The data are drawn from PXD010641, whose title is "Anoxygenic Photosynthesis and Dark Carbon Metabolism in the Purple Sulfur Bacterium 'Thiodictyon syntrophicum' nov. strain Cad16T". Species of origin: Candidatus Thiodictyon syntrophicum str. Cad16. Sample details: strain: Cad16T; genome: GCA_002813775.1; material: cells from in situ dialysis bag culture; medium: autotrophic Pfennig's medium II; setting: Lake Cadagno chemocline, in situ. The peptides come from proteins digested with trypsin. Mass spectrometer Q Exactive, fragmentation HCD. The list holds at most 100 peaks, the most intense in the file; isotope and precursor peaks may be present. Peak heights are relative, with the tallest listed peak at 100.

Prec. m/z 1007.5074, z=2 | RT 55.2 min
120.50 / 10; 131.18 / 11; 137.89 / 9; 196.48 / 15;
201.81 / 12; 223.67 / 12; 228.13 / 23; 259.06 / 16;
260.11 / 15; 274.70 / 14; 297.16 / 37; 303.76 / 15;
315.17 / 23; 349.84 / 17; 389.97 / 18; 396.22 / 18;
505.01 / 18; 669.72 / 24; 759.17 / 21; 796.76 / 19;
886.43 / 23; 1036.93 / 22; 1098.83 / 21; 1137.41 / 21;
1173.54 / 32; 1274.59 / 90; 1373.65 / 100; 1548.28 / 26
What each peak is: 886.43 = y8, 1173.54 = y11, 1274.59 = y12, 1373.65 = y13, 228.13 = b2, 315.17 = b3, 297.16 = b3-H2O, 396.22 = b4-H2O
Best hit: LNSVQVVTATDSTSSTTFR
Assignment confidence: very likely, 90%
PTMs: none | Error: -0.6 ppm | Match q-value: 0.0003 | Organism: Candidatus Thiodictyon